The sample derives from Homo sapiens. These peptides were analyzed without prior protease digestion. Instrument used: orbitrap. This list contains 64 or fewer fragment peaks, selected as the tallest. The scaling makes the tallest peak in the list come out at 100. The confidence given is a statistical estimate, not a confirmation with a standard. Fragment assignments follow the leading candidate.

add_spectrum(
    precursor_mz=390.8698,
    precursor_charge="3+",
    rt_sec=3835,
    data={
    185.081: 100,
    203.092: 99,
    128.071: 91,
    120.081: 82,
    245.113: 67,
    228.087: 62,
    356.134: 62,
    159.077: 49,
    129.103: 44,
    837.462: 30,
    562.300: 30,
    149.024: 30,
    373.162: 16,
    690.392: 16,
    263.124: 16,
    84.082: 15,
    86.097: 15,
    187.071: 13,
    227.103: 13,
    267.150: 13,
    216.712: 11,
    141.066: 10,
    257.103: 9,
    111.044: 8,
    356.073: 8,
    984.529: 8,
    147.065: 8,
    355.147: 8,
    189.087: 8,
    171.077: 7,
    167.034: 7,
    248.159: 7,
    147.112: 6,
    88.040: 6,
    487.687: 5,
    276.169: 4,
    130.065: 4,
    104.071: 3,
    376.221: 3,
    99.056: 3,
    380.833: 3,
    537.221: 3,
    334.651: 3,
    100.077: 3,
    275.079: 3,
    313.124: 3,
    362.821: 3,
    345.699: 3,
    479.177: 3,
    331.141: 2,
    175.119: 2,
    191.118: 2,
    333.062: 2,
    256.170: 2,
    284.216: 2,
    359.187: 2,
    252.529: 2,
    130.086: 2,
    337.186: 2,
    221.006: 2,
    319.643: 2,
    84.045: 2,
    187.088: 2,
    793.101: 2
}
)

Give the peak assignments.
{"Imm-Q-NH3": 84.05, "Imm-K-NH3": 84.08, "a1": 88.04, "Imm-F": 120.08, "y1-H2O": 129.10, "y1-NH3": 130.09, "y1": 147.11, "a2": 159.08, "b2": 187.07, "y2": 248.16, "y5-NH3²⁺": 337.19, "y5²⁺": 345.70, "y3-NH3": 359.19, "y3": 376.22, "y4": 562.30, "y5": 690.39, "y6": 837.46, "y7": 984.53}

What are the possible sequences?
DAFFKWQTK
Posterior probability: 99%
Alternative assignments: none in contention

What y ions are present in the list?
y1, y2, y3, y4, y5, y6 and y7.

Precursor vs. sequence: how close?
The theoretical m/z is 390.8696, which gives an error of +0.5 ppm.

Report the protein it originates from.
Splicing factor 3B subunit 2 (SF3B2, Q13435), residues 573 to 581.